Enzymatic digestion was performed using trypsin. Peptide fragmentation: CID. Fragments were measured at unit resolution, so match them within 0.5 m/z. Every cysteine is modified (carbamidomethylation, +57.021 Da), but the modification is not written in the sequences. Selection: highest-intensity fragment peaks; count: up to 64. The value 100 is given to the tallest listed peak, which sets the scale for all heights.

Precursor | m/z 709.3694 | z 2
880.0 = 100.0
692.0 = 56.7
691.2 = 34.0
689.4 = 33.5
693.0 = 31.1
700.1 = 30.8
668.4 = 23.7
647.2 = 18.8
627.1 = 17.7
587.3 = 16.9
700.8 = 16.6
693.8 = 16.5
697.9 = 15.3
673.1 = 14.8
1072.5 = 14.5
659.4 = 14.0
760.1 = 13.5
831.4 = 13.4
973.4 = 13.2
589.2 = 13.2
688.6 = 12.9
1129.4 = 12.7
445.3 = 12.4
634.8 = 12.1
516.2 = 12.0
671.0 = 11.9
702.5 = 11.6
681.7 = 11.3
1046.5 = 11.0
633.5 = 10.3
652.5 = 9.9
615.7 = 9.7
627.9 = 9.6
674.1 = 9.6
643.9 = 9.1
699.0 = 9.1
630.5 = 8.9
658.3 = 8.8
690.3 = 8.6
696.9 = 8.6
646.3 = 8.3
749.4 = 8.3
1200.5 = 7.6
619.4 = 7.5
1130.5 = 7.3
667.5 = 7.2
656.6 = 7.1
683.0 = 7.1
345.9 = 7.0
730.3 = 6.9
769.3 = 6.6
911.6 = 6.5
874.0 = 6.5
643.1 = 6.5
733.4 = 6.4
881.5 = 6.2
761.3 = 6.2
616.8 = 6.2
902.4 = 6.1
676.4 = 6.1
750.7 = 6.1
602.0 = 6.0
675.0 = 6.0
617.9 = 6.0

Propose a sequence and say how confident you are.
[Acetyl]-AEEQFLAAAVGAAK (0.99)

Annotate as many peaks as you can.
y5: 445.3
y6: 516.2
y7: 587.3
a5: 619.4
b5: 647.2
y8: 658.3
parent-18(2+): 700.1
b7: 831.4
b8: 902.4
b9: 973.4
y11: 1046.5
b10: 1072.5
b11: 1129.4
b11 13C: 1130.5
b12: 1200.5

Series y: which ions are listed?
y5, y6, y7, y8 and y11.

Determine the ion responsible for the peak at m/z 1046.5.
The peak at m/z 1046.5 comes from y11, that is, the last 11 residues (QFLAAAVGAAK), charge 1+.

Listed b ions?
b5, b7, b8, b9, b10, b11 and b12.